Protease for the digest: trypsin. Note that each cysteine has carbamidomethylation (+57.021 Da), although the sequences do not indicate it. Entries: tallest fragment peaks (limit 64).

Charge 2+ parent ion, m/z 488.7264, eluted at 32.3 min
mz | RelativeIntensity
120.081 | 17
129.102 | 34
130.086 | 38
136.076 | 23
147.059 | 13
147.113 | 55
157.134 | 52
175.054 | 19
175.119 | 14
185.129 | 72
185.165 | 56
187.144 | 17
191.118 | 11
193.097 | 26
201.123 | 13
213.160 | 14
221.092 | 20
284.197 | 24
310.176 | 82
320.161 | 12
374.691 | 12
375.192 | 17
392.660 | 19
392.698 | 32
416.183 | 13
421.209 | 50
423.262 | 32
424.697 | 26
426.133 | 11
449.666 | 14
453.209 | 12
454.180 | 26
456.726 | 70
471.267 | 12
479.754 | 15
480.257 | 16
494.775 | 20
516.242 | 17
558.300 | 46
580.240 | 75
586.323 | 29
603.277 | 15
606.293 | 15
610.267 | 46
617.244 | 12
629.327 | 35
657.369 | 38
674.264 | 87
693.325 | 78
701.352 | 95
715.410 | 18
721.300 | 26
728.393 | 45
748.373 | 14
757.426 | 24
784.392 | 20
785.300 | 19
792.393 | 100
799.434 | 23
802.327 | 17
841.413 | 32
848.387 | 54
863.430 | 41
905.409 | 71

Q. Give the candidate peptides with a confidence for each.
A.
  AGM[Oxidation]DYLYK (99%)

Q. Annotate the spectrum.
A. 129.10 [y1-H2O], 130.09 [y1-NH3], 136.08 [immonium Y], 147.11 [y1], 310.18 [y2], 392.70 [y6-CH4SO(2+)], 416.18 [y6-NH3(2+)], 421.21 [y7-CH4SO(2+)], 423.26 [y3], 424.70 [y6(2+)], 426.13 [M[Oxidation]DY internal], 453.21 [y7(2+)], 456.73 [parent-CH4SO(2+)], 586.32 [y4], 603.28 [b6-CH4SO], 701.35 [y5], 784.39 [y6-CH4SO], 841.41 [y7-CH4SO], 848.39 [y6], 905.41 [y7]

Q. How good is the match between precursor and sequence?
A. +1.1 ppm, based on a calculated m/z of 488.7259.

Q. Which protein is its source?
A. DegV family protein (cbdbA1190, A0A916KMV8), residues 208 to 215.

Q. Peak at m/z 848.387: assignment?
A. Ion: y6. m/z: 848.387. Corresponds to the last 6 residues (MDYLYK), charge 1+.